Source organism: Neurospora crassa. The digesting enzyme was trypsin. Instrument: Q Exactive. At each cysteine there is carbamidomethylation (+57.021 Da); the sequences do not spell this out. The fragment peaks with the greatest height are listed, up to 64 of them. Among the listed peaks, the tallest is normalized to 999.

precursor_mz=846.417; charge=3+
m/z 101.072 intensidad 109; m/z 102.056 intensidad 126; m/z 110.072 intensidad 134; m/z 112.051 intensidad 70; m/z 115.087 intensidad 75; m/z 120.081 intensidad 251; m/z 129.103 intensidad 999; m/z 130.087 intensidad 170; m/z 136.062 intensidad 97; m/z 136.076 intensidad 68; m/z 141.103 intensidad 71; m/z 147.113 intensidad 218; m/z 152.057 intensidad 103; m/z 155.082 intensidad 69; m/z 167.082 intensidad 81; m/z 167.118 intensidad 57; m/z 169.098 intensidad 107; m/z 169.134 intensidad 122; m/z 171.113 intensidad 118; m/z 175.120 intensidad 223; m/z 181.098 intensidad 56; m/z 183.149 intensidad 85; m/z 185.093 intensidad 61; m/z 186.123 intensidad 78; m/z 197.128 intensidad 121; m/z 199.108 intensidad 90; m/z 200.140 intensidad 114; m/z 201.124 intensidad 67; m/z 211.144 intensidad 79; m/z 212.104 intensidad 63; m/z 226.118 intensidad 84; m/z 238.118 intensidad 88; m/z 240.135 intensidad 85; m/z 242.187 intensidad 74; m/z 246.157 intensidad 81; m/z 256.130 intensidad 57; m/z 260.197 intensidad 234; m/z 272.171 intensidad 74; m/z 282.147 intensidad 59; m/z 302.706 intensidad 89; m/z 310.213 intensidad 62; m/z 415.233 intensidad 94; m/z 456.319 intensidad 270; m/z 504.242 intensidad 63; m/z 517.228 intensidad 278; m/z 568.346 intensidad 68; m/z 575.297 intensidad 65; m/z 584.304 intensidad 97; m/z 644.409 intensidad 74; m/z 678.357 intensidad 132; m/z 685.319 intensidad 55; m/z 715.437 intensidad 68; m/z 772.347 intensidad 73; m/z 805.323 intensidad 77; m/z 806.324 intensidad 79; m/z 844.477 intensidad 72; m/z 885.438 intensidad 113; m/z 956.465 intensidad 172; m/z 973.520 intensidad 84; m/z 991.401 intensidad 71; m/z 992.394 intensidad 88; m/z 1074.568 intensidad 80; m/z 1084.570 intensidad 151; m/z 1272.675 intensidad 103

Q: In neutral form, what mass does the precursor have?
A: 2536.229 Da, obtained as 3 × (m/z − 1.00728).

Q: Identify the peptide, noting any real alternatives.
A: KGSEDPASLAKT(ph)PTTEEASTPVLK 99%

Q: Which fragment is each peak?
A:
102.056: E immonium
129.103: y1-H2O
130.087: y1-NH3
147.113: y1
169.098: b2-NH3
186.123: b2
242.187: y2-H2O
256.130: b3-NH3
260.197: y2
310.213: internal PVL
456.319: y4
517.228: b5
568.346: internal PASLAK
584.304: b12-H3PO4++
644.409: y6
678.357: y13-H3PO4++
685.319: b7
715.437: y7
772.347: b8
844.477: y8
885.438: b9
956.465: b10
973.520: y9
1074.568: y10
1084.570: b11
1272.675: y12

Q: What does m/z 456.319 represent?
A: The ion y4 gives the peak at m/z 456.319; it corresponds to the last 4 residues (PVLK), charge 1+.